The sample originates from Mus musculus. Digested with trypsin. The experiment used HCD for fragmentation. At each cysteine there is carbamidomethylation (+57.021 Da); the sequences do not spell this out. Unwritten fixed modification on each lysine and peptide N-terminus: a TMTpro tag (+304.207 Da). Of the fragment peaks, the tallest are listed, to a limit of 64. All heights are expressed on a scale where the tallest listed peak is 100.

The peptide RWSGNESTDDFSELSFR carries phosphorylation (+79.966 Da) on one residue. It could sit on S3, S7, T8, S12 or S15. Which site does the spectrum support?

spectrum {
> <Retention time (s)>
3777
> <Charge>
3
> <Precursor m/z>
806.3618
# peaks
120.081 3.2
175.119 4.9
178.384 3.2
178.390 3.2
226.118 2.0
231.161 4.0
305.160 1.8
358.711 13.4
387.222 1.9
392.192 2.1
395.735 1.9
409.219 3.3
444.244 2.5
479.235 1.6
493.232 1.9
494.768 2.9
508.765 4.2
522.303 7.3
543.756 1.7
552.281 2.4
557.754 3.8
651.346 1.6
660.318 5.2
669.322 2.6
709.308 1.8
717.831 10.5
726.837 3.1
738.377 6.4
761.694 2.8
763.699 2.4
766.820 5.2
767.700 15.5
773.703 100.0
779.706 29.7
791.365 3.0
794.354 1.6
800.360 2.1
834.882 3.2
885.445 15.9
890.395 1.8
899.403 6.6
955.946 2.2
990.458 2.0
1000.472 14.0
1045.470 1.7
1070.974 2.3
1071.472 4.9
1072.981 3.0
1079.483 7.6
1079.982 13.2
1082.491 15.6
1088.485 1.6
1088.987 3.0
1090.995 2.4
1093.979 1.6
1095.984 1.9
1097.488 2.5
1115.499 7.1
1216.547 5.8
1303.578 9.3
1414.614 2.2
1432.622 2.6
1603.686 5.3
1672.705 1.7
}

Modification at S3 explains b6^2 at 557.754, y11 at 1303.578 and y14 at 1603.686; modification at S7 does not. Placement on S3 fits y10 at 1216.547, y11 at 1303.578 and y14 at 1603.686; placement on T8 does not. A fit to y7 at 885.445, y8 at 1000.472 and y11 at 1303.578 is obtained with S3 and not with S12. The site is S3, and the peptide is written RWS[+79.9663]GNESTDDFSELSFR.

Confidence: secure, 99%
Interpreted peaks: 120.08: imm F, 175.12: y1, 231.16: b1^2, 305.16: y2-17, 358.71: b3-98^2, 387.22: b4-98^2, 392.19: y3-17, 409.22: y3, 444.24: b5-98^2, 493.23: b5^2, 508.77: b6-98^2, 522.30: y4, 552.28: b7-98^2, 557.75: b6^2, 651.35: y5, 660.32: b9-98^2, 709.31: b9^2, 717.83: b10-98^2, 738.38: y6, 766.82: b10^2, 773.70: prec-98^3, 791.37: b11-98^2, 800.36: prec-18^3, 834.88: b12-98^2, 885.45: y7, 899.40: b13-98^2, 955.95: b14-98^2, 1000.47: y8, 1115.50: y9, 1216.55: y10, 1303.58: y11, 1414.61: y12-18, 1432.62: y12, 1603.69: y14, 1672.71: y15-98